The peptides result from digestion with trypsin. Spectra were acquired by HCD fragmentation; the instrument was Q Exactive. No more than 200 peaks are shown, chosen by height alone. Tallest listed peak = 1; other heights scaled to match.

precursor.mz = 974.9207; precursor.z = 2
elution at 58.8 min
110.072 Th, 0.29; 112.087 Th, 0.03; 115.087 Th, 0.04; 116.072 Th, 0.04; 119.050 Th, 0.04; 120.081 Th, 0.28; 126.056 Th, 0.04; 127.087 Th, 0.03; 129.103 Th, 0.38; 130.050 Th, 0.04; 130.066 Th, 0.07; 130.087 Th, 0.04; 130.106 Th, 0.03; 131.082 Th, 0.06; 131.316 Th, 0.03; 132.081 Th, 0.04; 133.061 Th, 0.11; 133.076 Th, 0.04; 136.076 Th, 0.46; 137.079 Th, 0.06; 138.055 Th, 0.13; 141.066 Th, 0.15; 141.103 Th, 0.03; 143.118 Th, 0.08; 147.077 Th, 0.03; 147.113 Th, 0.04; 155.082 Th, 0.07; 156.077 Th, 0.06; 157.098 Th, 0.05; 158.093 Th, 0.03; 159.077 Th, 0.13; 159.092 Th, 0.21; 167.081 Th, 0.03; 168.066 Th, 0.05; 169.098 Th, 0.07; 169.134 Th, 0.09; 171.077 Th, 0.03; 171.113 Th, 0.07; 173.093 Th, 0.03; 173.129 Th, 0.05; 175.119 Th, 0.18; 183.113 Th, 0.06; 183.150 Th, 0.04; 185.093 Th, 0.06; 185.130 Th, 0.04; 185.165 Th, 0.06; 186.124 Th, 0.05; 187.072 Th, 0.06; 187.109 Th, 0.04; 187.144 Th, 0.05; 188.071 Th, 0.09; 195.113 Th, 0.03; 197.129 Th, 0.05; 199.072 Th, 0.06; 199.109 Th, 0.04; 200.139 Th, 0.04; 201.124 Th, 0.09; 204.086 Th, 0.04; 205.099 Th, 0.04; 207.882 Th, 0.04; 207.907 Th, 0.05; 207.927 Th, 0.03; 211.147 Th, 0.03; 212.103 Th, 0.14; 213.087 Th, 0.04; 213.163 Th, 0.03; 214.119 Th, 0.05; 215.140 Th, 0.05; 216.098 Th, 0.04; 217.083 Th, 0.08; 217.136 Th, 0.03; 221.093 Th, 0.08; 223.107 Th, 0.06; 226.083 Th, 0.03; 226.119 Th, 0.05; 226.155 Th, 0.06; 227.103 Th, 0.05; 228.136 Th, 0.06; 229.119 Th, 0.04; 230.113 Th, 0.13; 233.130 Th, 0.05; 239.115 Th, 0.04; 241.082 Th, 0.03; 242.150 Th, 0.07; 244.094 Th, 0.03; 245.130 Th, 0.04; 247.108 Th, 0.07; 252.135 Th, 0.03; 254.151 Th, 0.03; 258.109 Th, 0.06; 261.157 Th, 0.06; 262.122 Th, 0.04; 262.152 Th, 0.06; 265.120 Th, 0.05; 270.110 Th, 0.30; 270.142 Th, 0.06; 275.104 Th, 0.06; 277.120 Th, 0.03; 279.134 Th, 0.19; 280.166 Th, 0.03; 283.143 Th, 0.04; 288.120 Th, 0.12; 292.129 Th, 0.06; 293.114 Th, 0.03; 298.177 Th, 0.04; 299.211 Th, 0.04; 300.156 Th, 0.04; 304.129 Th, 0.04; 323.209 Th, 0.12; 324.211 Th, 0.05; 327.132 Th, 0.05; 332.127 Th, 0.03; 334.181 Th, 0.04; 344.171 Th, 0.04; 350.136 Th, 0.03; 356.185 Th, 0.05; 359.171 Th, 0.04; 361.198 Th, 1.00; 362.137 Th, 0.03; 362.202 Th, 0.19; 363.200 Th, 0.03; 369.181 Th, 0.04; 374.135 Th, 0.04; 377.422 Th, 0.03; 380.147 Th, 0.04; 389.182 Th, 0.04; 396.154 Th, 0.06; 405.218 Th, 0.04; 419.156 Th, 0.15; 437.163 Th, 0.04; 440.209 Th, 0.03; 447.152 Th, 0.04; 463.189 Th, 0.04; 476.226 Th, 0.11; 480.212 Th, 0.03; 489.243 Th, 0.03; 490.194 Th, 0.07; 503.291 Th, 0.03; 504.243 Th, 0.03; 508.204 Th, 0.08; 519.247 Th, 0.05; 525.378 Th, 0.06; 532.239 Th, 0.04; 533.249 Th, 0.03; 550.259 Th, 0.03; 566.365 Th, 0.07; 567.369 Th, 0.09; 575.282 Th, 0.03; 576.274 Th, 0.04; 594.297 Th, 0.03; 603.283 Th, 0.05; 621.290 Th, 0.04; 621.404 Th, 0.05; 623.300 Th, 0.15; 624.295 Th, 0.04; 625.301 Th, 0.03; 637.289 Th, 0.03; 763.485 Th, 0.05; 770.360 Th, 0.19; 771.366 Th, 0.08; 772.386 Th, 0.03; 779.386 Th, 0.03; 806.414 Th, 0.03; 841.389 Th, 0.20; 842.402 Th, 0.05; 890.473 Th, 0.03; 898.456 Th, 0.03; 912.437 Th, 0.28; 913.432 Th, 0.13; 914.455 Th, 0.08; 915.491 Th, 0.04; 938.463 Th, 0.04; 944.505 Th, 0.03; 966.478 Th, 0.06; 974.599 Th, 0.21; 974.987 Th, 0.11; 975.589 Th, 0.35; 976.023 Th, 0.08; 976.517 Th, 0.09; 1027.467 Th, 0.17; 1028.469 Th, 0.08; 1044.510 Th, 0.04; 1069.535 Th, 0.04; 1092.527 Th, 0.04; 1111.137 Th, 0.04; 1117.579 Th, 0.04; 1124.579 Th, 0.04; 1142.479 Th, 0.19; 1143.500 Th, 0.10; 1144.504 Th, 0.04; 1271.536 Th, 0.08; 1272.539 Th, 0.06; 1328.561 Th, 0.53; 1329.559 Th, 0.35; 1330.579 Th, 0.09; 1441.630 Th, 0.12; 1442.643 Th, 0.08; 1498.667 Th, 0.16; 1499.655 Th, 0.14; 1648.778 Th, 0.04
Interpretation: ASEYGLGEDDAAFFDWR, 99%
Monoisotopic mass: 1947.8275 Da
Explained intensity: 46%
Cleavages seen: 15 of 16
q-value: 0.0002
Measured neutral mass: 1947.827 Da
Ion assignments:
175.12: y1
361.20: y2
476.23: y3
623.30: y4
770.36: y5
841.39: y6
912.44: y7
1027.47: y8
1142.48: y9
1271.54: y10
1328.56: y11
1441.63: y12
1498.67: y13
159.08: b2
288.12: b3
508.20: b5
621.29: b6
158.09: y1-17
344.17: y2-17
141.07: b2-18
270.11: b3-18
490.19: b5-18
603.28: b6-18
131.08: a2
480.21: a5
143.12: int(GL-28)
171.11: int(GL)
187.07: int(GE)
199.07: int(SE-18)
217.08: int(SE)
221.09: int(YG)
228.14: int(GLG)
258.11: int(DAA)
265.12: int(EY-28)
275.10: int(EY-18)
293.11: int(EY)
300.16: int(LGE)
332.13: int(EYG-18)
350.14: int(EYG)
362.14: int(SEY-18)
380.15: int(SEY)
112.09: immonium R-17
120.08: immonium F
136.08: immonium Y
159.09: immonium W
137.08: immonium Y isotope
362.20: y2 isotope
771.37: y5 isotope
913.43: y7 isotope
1028.47: y8 isotope
1272.54: y10 isotope
1329.56: y11 isotope
1442.64: y12 isotope